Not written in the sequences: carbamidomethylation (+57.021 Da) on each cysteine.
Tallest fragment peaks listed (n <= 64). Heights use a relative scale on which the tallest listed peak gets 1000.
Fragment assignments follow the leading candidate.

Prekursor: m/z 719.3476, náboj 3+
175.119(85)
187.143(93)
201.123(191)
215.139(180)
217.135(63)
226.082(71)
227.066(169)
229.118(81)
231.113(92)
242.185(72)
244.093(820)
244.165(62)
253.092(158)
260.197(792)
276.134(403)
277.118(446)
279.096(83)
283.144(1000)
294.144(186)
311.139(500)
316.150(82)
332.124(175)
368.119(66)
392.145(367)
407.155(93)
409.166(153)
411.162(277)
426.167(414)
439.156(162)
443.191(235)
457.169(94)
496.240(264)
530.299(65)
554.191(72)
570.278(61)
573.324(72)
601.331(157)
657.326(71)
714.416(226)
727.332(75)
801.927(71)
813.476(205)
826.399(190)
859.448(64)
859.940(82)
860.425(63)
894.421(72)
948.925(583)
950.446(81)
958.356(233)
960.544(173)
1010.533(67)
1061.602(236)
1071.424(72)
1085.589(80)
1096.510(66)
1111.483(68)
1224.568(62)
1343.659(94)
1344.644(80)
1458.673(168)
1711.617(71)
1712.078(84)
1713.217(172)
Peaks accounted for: {"260.197": "y2 +IK", "573.324": "y5 +PTD", "1085.589": "y9", "801.927": "y14++", "859.448": "y15++ +N(deam)", "657.326": "y17+++ +DH", "439.156": "b4", "554.191": "b5 +N(deam)", "958.356": "b9", "1071.424": "b10 +I", "948.925": "b17++", "242.185": "y2-H2O", "411.162": "a4"}
ID: ADDHN(deam)GFEAIVQREPTDIK
Confidence: fairly confident
Formula: C92H142N26O34 | Matched intensity: 22% | Backbone bonds with an ion: 7 of 18 | Protein match: Cuticular protein 30B (Cpr30B, Q9VLB1) | Protein positions: 79-97 | Neutral mass: 2155.021 Da | Residues whose order the peaks leave open: A1-D2, D3-H4, G6-A9, V11-E14, P15-D17, I18-K19

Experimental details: The biological source of the sample is Drosophila melanogaster. Sample details: material: flight muscle. The digest was prepared with trypsin. Peptides were fragmented with HCD and the spectra were recorded on Q Exactive HF.